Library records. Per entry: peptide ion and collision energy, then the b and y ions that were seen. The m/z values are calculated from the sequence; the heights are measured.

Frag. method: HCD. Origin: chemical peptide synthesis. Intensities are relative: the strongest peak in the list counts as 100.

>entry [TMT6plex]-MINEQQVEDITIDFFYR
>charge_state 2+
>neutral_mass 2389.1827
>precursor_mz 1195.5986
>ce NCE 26
175.119(20.0) [y1];
361.211(40.0) [b1];
474.295(40.0) [b2];
588.338(20.0) [b3];
632.319(100.0) [y4];
717.380(30.0) [b4];
747.346(20.0) [y5];
845.439(20.0) [b5];
961.478(20.0) [y7];
973.497(30.0) [b6];
1072.566(30.0) [b7];
1074.562(50.0) [y8];
1189.589(20.0) [y9];
1201.608(20.0) [b8];
1316.635(50.0) [b9];
1318.631(30.0) [y10];
1417.700(10.0) [y11];
1429.719(20.0) [b10];
1545.758(10.0) [y12];
1758.878(20.0) [b13];
1916.902(10.0) [y15]

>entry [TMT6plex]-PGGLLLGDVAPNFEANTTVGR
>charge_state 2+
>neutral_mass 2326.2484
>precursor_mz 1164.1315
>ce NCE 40
175.119(30.0) [y1];
232.140(11.0) [y2];
331.209(10.0) [y3];
384.244(19.0) [b2];
432.257(11.0) [y4];
441.266(56.0) [b3];
533.304(9.0) [y5];
554.350(85.0) [b4];
647.347(6.0) [y6];
667.434(69.0) [b5];
718.384(38.0) [y7];
780.518(27.0) [b6];
837.540(10.0) [b7];
847.427(7.0) [y8];
952.567(100.0) [b8];
994.495(9.0) [y9];
1051.635(29.0) [b9];
1108.538(4.0) [y10];
1122.672(47.0) [b10];
1205.591(35.0) [y11];
1276.628(19.0) [y12];
1333.768(4.0) [b12];
1375.696(60.0) [y13];
1490.723(8.0) [y14];
1547.745(23.0) [y15];
1609.879(2.0) [b14];
1660.829(16.0) [y16];
1773.913(8.0) [y17];
1944.019(3.0) [y19]

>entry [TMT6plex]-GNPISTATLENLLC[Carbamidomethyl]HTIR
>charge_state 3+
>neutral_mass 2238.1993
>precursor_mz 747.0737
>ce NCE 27
611.371(50.0) [b4];
686.340(100.0) [y5];
799.424(100.0) [y6];
1026.551(50.0) [y8];
1155.594(50.0) [y9]

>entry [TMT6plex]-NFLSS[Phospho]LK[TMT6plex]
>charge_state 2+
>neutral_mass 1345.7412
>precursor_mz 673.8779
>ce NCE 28
344.213(33.0) [b1];
376.276(82.0) [y1];
489.360(100.0) [y2];
491.282(40.0) [b2];
604.366(44.0) [b3];
691.398(14.0) [b4];
1003.543(7.0) [y6]

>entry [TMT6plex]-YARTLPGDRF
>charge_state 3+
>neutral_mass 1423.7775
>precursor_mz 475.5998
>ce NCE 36
166.086(22.0) [y1];
296.148(21.0) [y5(2+)];
310.690(6.0) [b3(2+)];
322.187(26.0) [y2];
361.213(21.0) [b4(2+)];
393.234(2.0) [b1];
417.755(15.0) [b5(2+)];
466.282(6.0) [b6(2+)];
494.236(24.0) [y4];
494.793(10.0) [b7(2+)];
552.306(51.0) [b8(2+)];
591.289(100.0) [y5];
620.372(3.0) [b3];
721.419(16.0) [b4];
805.420(8.0) [y7];
834.503(11.0) [b5]

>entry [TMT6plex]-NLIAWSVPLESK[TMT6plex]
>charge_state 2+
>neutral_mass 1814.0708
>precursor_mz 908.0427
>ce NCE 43
344.213(100.0) [b1];
376.276(18.0) [y1];
457.297(93.0) [b2];
463.308(33.0) [y2];
570.381(57.0) [b3];
592.350(15.0) [y3];
641.418(45.0) [b4];
705.434(4.0) [y4];
802.487(51.0) [y5];
827.498(10.0) [b5];
901.556(5.0) [y6];
914.530(11.0) [b6];
988.588(5.0) [y7];
1013.598(1.0) [b7];
1174.667(2.0) [y8];
1245.704(2.0) [y9]

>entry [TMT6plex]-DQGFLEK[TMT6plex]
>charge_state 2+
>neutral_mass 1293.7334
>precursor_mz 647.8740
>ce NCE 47
345.197(100.0) [b1];
376.276(45.0) [y1];
473.256(28.0) [b2];
505.318(20.0) [y2];
530.277(42.0) [b3];
618.402(11.0) [y3];
677.346(33.0) [b4];
765.471(3.0) [y4];
790.430(9.0) [b5];
822.492(5.0) [y5];
919.472(5.0) [b6];
950.551(3.0) [y6]

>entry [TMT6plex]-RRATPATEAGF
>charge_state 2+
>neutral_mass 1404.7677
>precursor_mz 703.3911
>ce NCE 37
166.086(21.0) [y1];
223.108(20.0) [y2];
294.145(5.0) [y3];
386.271(8.0) [b1];
441.777(7.0) [b6(2+)];
492.301(8.0) [b7(2+)];
542.372(5.0) [b2];
556.822(100.0) [b8(2+)];
592.341(14.0) [b9(2+)];
620.852(30.0) [b10(2+)];
692.325(12.0) [y7];
793.373(4.0) [y8];
1020.511(11.0) [y10]